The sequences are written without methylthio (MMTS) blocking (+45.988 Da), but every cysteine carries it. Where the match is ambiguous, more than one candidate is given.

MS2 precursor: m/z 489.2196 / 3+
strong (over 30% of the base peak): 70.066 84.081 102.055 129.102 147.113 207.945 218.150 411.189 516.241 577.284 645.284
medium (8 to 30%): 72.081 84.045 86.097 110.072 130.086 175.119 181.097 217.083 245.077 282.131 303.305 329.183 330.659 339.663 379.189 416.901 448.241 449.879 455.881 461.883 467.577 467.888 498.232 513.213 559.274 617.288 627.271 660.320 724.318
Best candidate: ERTEEPM[+15.9949]ETEAK, 99%
PTMs: oxidation on M7
Elemental formula: C58H96N16O26S
Monoisotopic mass: 1464.6402 Da
Precursor mass error: -2.2 ppm
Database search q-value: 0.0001
Source protein: Chromodomain-helicase-DNA-binding protein 4 (Chd4, Q6PDQ2)
Location: 1628-1639
Peak assignments: 70.066 [imm(P)], 84.045 [imm(E-H2O)], 84.081 [imm(K-NH3)], 102.055 [a1], 129.102 [y1-H2O], 130.086 [y1-NH3], 147.113 [y1], 218.150 [y2], 329.183 [y3-H2O], 379.189 [y7-CH4SO²⁺], 411.189 [y7²⁺], 448.241 [y4], 467.888 [precursor-CH4SO³⁺], 498.232 [b4-H2O], 516.241 [b4], 559.274 [y5-H2O], 577.284 [y5], 617.288 [a5], 627.271 [b5-H2O], 645.284 [b5], 660.320 [y6-CH4SO], 724.318 [y6]

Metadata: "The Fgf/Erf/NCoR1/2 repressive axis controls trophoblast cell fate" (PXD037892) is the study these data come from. Taxonomy: Mus musculus. Experimental condition: strain: TSGFP trophoblast stem cell line; material: trophoblast stem cells; genotype: Tbl1x-3xFlag overexpression; treatment: PD0325901; dose: 3 µM; extract: anti-FLAG co-immunoprecipitation of nuclear extract, on-bead digest; method: Q Exactive HF. The proteins were cleaved with trypsin. The data were collected using HCD fragmentation.